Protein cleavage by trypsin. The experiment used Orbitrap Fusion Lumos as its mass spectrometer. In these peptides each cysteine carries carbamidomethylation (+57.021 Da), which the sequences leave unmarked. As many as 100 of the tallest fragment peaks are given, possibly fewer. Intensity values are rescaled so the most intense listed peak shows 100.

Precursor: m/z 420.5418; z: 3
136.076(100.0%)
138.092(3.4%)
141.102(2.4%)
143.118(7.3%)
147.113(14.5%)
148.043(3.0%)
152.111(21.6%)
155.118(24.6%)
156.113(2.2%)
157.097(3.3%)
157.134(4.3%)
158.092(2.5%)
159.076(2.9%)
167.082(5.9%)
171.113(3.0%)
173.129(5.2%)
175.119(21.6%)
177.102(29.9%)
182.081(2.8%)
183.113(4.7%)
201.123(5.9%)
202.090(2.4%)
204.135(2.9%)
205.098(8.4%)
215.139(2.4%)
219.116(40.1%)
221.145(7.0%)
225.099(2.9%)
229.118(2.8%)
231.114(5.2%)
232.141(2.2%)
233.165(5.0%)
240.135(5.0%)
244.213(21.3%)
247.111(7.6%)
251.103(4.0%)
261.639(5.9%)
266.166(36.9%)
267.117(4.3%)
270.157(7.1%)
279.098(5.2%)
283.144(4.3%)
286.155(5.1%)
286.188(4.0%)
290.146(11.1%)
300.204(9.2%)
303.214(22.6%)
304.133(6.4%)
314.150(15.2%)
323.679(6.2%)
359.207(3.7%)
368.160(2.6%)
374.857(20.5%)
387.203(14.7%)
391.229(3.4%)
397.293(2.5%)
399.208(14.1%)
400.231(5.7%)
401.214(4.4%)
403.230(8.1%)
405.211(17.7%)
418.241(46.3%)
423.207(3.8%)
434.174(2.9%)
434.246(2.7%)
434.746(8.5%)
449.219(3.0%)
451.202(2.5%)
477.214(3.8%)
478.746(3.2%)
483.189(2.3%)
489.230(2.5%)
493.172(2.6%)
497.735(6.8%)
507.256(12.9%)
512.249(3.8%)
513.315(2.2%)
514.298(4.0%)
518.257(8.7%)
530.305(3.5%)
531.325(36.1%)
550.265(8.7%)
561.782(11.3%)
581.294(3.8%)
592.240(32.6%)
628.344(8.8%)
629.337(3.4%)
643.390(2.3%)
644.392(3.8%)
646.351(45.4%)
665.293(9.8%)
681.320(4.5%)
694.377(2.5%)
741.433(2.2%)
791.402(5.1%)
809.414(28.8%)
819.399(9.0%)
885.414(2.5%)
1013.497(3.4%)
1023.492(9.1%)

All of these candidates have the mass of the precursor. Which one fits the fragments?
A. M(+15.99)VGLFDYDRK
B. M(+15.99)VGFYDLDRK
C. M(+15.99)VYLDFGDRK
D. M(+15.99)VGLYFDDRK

Option: B; peptide: M(+15.99)VGFYDLDRK.

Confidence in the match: 99%
Interpreted peaks:
  136.076 imm(Y)
  147.113 y1
  152.111 y2(2+)
  157.097 internal VG
  177.102 internal GF-28
  183.113 b2-64
  201.123 internal DL-28
  205.098 internal GF
  219.116 a2
  229.118 internal DL
  240.135 b3-64
  247.111 b2
  251.103 internal YD-28
  266.166 y4(2+)
  279.098 internal YD
  286.188 y2-17
  303.214 y2
  304.133 b3
  323.679 y5(2+)
  368.160 internal GFY
  387.203 b4-64
  399.208 parent-64(3+)
  400.231 y3-18
  401.214 y3-17
  405.211 y6(2+)
  418.241 y3
  423.207 a4
  451.202 b4
  478.746 y7(2+)
  483.189 internal GFYD
  507.256 y8(2+)
  513.315 y4-18
  514.298 y4-17
  531.325 y4
  550.265 b5-64
  628.344 y5-18
  646.351 y5
  665.293 b6-64
  791.402 y6-18
  809.414 y6
  1013.497 y8